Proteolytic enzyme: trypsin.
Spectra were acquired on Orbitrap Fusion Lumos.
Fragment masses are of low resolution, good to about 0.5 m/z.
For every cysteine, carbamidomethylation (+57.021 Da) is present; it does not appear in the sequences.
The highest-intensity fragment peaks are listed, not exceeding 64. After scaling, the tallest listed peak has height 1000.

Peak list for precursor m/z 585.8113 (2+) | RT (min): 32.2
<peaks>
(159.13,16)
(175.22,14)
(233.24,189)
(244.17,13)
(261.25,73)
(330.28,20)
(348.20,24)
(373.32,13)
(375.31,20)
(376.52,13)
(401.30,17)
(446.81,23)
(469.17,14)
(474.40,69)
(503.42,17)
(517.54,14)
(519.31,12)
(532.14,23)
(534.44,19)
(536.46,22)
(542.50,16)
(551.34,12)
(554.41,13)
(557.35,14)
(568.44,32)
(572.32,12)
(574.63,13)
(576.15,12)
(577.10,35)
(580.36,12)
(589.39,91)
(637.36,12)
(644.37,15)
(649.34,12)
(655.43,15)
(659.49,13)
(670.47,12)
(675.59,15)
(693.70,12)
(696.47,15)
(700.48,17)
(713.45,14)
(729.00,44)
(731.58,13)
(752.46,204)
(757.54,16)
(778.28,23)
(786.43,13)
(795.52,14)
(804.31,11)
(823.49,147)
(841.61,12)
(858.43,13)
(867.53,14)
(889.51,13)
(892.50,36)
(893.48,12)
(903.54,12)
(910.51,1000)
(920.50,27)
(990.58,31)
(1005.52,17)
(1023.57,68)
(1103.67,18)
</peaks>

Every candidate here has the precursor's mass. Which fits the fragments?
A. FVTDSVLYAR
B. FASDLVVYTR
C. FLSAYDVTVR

Answer: C (FLSAYDVTVR).

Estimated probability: 99%
Fragment assignments:
y3: 375.31
y4: 474.40
y5: 589.39
y6: 752.46
y7: 823.49
y8: 910.51
y9: 1023.57
b2: 261.25
b3: 348.20
y8-H2O: 892.50
y8-H2O²⁺: 446.81
b3-H2O: 330.28
b7-H2O: 778.28
a2: 233.24
p-H2O²⁺: 577.10